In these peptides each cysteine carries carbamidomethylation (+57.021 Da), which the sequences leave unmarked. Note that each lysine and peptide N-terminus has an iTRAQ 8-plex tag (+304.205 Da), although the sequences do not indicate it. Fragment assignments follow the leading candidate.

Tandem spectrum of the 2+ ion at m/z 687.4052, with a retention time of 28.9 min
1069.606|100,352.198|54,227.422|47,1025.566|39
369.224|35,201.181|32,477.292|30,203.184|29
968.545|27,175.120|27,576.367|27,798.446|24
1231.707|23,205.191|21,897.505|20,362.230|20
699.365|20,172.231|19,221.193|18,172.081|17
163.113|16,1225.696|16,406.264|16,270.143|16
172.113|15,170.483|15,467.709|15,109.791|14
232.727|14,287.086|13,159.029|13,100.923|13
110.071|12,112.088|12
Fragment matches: 112.09 [immonium R-NH3], 175.12 [y1], 352.20 [y3-NH3], 369.22 [y3], 406.26 [b1], 477.29 [b2], 576.37 [b3], 699.37 [y6], 798.45 [y7], 897.51 [y8], 968.55 [y9]
Candidates, best first:
* TAVVQTTPPR (almost certain)
Chemical formula: C53[13C]7H104N17[15N]O18
Cleavages seen: 6 of 9
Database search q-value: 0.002
Observed mass: 1372.796 Da
Stretches of unproven order: Q5-T7

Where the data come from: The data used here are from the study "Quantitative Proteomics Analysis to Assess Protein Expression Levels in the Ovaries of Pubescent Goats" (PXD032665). The sample material stems from Capra hircus. Sample details: strain: Anhui white goat; material: ovary; itraq mix: prepubertal and pubertal ovaries. Protease: trypsin. Tandem mass spectra were obtained on Q Exactive HF.